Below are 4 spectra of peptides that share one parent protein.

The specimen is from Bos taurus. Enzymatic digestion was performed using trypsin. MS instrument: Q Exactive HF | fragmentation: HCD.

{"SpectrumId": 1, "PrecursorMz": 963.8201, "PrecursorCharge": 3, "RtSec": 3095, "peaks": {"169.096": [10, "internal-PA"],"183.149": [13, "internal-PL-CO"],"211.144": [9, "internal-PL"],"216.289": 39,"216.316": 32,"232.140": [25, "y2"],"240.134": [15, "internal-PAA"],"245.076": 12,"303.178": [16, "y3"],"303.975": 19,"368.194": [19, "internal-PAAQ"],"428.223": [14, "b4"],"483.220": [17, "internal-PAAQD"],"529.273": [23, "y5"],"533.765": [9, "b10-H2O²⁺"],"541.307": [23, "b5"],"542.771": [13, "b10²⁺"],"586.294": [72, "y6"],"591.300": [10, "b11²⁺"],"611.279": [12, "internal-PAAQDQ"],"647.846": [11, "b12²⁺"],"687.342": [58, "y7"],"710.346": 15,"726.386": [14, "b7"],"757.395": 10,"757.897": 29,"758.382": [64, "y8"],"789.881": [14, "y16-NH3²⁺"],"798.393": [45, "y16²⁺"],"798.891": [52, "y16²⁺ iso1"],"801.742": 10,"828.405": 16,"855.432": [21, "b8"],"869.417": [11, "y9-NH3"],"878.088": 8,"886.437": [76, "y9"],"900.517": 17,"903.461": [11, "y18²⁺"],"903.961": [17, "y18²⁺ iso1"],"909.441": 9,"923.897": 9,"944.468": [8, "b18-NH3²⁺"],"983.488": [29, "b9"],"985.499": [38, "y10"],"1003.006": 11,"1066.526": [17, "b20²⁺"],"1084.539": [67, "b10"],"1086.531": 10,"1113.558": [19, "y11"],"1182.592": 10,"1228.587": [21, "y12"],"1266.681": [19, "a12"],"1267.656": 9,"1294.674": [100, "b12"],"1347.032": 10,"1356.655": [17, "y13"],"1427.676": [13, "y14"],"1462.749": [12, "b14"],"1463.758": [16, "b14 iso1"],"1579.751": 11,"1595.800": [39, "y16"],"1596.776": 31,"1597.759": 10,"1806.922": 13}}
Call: RAEALGQEQTPLPAAQDQVQATGPEAGR (confidence 99%)

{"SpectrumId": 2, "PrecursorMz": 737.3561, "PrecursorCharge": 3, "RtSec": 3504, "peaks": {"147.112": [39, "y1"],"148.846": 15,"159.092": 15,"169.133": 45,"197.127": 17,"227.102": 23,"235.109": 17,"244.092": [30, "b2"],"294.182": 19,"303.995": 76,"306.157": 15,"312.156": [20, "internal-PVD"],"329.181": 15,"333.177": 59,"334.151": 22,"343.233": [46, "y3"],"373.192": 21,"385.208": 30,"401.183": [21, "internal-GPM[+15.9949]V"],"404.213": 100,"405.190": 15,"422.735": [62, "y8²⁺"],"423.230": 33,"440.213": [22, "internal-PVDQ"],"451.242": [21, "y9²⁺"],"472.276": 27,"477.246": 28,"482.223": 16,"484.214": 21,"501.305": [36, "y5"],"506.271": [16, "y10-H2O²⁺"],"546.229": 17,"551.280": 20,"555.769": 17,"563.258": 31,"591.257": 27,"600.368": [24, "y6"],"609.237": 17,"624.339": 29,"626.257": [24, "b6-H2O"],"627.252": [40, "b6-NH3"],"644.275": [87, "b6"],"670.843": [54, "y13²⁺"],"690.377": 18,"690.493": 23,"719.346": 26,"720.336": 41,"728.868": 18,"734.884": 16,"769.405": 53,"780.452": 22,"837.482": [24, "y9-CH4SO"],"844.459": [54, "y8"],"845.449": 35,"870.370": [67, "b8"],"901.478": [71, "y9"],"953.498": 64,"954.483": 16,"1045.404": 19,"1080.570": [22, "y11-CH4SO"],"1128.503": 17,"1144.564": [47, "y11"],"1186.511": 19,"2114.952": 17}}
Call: DQGPM[+15.9949]VPEPVDQGPM[+15.9949]VSAPVK (confidence 99%)

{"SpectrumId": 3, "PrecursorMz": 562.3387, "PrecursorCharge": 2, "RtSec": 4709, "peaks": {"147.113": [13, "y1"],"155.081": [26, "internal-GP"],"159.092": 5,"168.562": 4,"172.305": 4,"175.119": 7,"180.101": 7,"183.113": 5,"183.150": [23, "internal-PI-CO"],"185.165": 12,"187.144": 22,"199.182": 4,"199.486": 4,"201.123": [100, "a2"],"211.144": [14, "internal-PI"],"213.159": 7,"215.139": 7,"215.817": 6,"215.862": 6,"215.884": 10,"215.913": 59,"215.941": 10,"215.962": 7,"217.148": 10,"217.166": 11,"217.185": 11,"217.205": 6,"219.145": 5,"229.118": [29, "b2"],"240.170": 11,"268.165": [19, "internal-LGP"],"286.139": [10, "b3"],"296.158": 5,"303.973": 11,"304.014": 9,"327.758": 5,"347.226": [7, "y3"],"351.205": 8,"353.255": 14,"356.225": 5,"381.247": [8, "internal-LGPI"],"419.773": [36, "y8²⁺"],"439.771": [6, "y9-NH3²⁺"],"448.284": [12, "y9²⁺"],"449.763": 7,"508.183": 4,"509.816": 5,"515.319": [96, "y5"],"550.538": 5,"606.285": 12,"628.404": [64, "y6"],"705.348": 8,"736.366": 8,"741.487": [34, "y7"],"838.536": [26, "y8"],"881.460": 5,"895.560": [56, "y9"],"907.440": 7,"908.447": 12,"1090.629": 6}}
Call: DLGPILPASIK (confidence 99%)

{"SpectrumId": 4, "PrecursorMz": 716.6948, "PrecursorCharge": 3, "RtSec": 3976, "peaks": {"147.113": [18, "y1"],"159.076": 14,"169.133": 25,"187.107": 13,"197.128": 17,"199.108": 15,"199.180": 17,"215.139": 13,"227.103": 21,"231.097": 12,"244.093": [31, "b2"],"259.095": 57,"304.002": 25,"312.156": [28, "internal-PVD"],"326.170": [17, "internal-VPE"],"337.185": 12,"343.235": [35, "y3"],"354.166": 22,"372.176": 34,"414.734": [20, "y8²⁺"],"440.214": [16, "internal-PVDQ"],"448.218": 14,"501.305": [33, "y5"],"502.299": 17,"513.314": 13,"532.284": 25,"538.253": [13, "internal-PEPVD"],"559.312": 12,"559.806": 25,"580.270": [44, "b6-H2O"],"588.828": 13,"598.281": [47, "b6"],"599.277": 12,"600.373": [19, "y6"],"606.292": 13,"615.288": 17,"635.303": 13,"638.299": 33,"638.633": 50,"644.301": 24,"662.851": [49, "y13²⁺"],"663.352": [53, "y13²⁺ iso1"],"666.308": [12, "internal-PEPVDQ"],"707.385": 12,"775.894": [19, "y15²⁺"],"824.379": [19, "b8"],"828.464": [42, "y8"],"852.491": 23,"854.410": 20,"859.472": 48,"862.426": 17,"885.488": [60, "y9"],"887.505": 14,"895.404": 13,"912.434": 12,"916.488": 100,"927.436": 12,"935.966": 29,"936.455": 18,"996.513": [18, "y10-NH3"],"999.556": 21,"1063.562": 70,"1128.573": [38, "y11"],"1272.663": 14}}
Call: DQGPTVPEPVDQGPMVSAPVK (confidence 99%)

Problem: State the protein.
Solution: Microtubule associated protein 6 (MAP6, E1B919).

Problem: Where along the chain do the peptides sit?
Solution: RAEALGQEQTPLPAAQDQVQATGPEAGR (410-437), DLGPILPASIK (667-677), DQGPMVPEPVDQGPMVSAPVK (785-805), DQGPTVPEPVDQGPMVSAPVK (806-826).

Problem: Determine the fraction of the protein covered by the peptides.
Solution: In residues: 81 of 912, or 9%.